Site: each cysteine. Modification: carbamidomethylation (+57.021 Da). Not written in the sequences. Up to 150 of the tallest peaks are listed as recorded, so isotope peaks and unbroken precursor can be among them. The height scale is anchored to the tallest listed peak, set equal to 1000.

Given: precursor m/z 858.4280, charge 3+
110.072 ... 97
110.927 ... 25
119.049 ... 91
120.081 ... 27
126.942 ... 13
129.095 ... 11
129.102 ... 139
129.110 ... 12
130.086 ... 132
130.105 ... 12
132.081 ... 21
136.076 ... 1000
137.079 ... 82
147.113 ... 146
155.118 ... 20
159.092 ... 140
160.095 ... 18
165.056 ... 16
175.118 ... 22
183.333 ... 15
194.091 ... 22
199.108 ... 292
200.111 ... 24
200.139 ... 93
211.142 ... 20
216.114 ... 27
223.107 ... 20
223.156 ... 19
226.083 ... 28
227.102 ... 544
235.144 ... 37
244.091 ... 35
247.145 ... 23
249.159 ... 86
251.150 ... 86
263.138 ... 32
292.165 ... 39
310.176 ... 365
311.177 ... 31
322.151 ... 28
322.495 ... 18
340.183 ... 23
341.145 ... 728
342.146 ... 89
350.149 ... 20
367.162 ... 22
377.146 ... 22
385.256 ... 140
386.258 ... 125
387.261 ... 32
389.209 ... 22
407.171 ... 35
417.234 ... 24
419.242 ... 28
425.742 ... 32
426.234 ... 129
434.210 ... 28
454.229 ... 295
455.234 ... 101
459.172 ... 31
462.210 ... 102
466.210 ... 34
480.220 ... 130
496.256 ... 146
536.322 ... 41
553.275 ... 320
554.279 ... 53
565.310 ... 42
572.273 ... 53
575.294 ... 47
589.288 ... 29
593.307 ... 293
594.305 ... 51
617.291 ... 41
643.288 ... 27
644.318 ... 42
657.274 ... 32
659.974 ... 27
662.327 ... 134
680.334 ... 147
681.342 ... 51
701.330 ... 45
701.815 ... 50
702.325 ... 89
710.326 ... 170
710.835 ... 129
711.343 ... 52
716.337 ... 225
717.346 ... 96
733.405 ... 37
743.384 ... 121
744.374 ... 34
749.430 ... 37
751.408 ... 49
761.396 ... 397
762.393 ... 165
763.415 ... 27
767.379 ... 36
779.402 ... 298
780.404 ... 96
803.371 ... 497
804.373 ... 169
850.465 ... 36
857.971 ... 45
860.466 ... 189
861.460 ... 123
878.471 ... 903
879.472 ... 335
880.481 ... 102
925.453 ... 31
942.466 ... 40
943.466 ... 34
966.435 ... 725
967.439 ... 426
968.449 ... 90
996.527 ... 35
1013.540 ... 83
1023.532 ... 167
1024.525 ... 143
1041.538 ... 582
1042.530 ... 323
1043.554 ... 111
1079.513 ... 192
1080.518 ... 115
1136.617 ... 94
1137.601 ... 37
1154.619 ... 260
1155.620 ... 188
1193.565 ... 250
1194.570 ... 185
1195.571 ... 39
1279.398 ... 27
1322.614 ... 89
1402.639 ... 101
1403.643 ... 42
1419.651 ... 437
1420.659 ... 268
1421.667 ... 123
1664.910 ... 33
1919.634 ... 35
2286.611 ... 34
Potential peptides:
1. ENVHLSVVYLPENLYSYGWYK | 99%
Mods: none
Formula: C123H173N27O34
Matched intensity: 82%
Precursor neutral mass: 2572.262 Da
Order taken from the database: E1-N2
Matched peaks: {"147.11": "y(1)", "310.18": "y(2)", "496.26": "y(3)", "553.28": "y(4)", "716.34": "y(5)", "803.37": "y(6)", "966.44": "y(7)", "1079.51": "y(8)", "1193.57": "y(9)", "1322.61": "y(10)", "1419.65": "y(11)", "710.33": "y(11)^2", "744.37": "y(18)^3", "244.09": "b(2)", "480.22": "b(4)", "593.31": "b(5)", "680.33": "b(6)", "779.40": "b(7)", "878.47": "b(8)", "1041.54": "b(9)", "1154.62": "b(10)", "129.10": "y(1)-H2O", "130.09": "y(1)-NH3", "292.17": "y(2)-H2O", "1402.64": "y(11)-NH3", "701.33": "y(11)-H2O^2", "701.82": "y(11)-NH3^2", "226.08": "b(2)-H2O", "462.21": "b(4)-H2O", "575.29": "b(5)-H2O", "662.33": "b(6)-H2O", "761.40": "b(7)-H2O", "860.47": "b(8)-H2O", "1023.53": "b(9)-H2O", "1136.62": "b(10)-H2O", "1137.60": "b(10)-NH3", "565.31": "a(5)", "751.41": "a(7)", "1013.54": "a(9)", "199.11": "internal PE-CO", "211.14": "internal LP", "223.16": "internal HL-CO", "227.10": "internal PE", "235.14": "internal VY-CO", "251.15": "internal HL", "263.14": "internal VY", "341.15": "internal PEN", "350.15": "internal WY", "407.17": "internal YGW", "454.23": "internal LPEN", "617.29": "internal PENLY", "110.07": "imm H", "136.08": "imm Y", "159.09": "imm W", "130.11": "y(1)-H2O+i", "137.08": "imm Y+i", "160.10": "imm W+i", "200.11": "internal PE-CO+i", "311.18": "y(2)+i", "342.15": "internal PEN+i", "455.23": "internal LPEN+i", "554.28": "y(4)+i", "681.34": "b(6)+i", "717.35": "y(5)+i", "762.39": "b(7)-H2O+i", "780.40": "b(7)+i", "804.37": "y(6)+i", "879.47": "b(8)+i", "880.48": "b(8)+2i", "967.44": "y(7)+i", "968.45": "y(7)+2i", "1080.52": "y(8)+i", "1155.62": "b(10)+i", "1194.57": "y(9)+i", "1195.57": "y(9)+2i", "1403.64": "y(11)-NH3+i", "1420.66": "y(11)+i", "1421.67": "y(11)+2i"}

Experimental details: Sample source (organism): Homo sapiens. Ion dissociation was performed by HCD.